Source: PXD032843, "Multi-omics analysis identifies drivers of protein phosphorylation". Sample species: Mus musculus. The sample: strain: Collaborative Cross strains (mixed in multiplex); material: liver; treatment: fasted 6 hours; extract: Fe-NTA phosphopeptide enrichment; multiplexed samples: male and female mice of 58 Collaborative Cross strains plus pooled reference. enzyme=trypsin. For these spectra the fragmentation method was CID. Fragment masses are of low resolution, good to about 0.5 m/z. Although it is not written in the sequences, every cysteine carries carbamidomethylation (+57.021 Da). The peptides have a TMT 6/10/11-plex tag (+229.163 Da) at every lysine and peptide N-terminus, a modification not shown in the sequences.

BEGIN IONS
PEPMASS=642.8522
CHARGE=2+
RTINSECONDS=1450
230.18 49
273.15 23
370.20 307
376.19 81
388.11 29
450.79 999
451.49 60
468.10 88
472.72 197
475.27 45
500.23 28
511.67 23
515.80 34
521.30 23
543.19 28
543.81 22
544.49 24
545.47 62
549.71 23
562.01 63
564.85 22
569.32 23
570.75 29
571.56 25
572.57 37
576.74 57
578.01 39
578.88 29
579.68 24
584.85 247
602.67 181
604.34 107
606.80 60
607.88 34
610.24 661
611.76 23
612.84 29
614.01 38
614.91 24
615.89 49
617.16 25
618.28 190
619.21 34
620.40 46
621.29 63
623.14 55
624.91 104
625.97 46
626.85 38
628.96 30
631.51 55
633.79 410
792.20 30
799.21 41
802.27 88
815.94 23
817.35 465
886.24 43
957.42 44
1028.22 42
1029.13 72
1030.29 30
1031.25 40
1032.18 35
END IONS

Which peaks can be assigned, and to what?
376.19 y1 +K
475.27 y2 +V
817.35 y6
468.10 b2 +AS[+79.9663]
370.20 b2-H3PO4
792.20 b6-H2O
273.15 a1
633.79 prec-H2O 2+

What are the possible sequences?
AS[+79.9663]PSASVK, probability 0.98